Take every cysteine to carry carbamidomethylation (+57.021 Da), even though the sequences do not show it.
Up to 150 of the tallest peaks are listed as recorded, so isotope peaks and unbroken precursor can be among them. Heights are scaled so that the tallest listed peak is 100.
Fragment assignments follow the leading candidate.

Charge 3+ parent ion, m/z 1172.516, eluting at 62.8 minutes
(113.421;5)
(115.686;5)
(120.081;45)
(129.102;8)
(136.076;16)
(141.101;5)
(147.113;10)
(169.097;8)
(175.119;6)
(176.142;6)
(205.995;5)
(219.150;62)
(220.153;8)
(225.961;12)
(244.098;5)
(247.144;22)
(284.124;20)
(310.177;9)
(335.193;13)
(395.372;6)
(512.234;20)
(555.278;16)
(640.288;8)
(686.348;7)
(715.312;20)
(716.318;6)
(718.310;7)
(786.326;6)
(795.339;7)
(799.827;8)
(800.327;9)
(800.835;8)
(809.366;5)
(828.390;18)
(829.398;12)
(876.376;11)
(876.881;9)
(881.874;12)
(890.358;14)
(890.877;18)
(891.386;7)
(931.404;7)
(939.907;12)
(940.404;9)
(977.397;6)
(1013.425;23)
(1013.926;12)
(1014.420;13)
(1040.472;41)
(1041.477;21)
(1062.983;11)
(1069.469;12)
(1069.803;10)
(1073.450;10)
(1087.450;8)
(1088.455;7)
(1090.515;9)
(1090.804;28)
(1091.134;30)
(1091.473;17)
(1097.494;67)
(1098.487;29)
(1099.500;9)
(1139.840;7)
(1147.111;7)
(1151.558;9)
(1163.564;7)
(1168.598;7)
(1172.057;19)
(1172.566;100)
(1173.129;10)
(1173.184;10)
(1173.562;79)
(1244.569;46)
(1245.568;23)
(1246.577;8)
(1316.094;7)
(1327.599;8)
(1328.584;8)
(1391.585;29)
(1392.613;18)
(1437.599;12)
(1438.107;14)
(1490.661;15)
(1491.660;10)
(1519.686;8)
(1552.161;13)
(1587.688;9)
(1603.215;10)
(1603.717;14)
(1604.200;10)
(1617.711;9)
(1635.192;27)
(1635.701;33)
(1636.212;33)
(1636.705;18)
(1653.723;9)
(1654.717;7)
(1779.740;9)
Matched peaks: 147.113 is y1; 335.193 is y3; 555.278 is y5; 715.312 is y6; 828.390 is y7; 1040.472 is y9; 1097.494 is y10; 1244.569 is y11; 1391.585 is y12; 1490.661 is y13; 1653.723 is y14; 1635.192 is y29 2+; 247.144 is b2; 1013.425 is b18 2+; 1062.983 is b19 2+; 129.102 is y1-H2O; 512.234 is y9-NH3 2+; 1327.599 is y12-CH4SO; 1392.613 is b25-NH3 2+; 219.150 is a2; 141.101 is internal PA-CO; 169.097 is internal PA; 284.124 is internal PAD; 120.081 is immonium F; 136.076 is immonium Y; 220.153 is a2 M+1; 716.318 is y6 M+1; 829.398 is y7 M+1; 1013.926 is b18 2+ M+1; 1014.420 is b18 2+ M+2; 1041.477 is y9 M+1; 1245.568 is y11 M+1; 1246.577 is y11 M+2; 1491.660 is y13 M+1; 1635.701 is y29 2+ M+1; 1636.212 is y29 2+ M+2; 1636.705 is y29 2+ M+3; 1654.717 is y14 M+1
Possible sequences:
  VFPADLDQANMHGESSYYVM[Oxidation]FGPDICGYSTK | 0.90
Formula: C155H223N37O51S3; Theoretical neutral mass: 3514.5156 Da; Share of listed intensity explained: 50%; Backbone bonds with an ion: 12 of 30; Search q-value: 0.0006; Neutral mass: 3514.526 Da; Order taken from the database: V1-F2, P3-Y17, P23-D24, G27-Y28, S29-T30

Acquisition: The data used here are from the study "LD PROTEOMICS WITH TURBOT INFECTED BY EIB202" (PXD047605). organism=Scophthalmus maximus. Sample conditions: material: liver lipid droplets; time: 48 hours post-injection; treatment: PBS injection (control). The proteins had been digested by trypsin. Fragment spectra were generated by HCD and measured on Q Exactive HF.